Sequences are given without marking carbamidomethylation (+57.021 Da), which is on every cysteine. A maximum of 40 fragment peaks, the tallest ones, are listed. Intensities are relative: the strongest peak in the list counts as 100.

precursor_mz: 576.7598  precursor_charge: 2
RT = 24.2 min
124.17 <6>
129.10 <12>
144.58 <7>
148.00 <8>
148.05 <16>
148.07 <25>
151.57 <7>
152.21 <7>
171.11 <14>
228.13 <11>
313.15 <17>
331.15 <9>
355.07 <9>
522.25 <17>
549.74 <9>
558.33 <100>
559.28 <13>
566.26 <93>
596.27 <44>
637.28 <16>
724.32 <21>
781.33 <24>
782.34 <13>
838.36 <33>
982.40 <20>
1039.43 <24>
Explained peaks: y6 (522.25); y7 +N[+0.9840] (637.28); y8 +S (724.32); y9 +G (781.33); y10 +G (838.36); y12 +GS (982.40); y13 +G (1039.43); b2 +LG (171.11); b3 +G (228.13); y1-H2O (129.10)
Interpretation: LGGSGGSN[+0.9840]GSSSGK - 98%
Modifications: deamidation on N8 | Chemical formula: C43H73N15O22 | Monoisotopic mass: 1151.5055 Da | Bonds covered: 8 of 13 | Source protein: RNA-binding protein 15 (RBM15, Q96T37) | Location: 74-87 | Neutral mass: 1151.505 Da | Order not shown by the fragments: G9-K14

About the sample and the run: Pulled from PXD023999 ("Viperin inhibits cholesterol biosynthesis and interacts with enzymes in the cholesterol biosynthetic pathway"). Sampled organism(s): Homo sapiens. The sample: strain: HEK293T; material: cells; genotype: 3x-FLAG empty vector; treatment: anti-FLAG pull-down; extract: anti-FLAG immunoprecipitation. Digested with trypsin. Acquisition details: instrument Orbitrap Fusion, fragmentation HCD.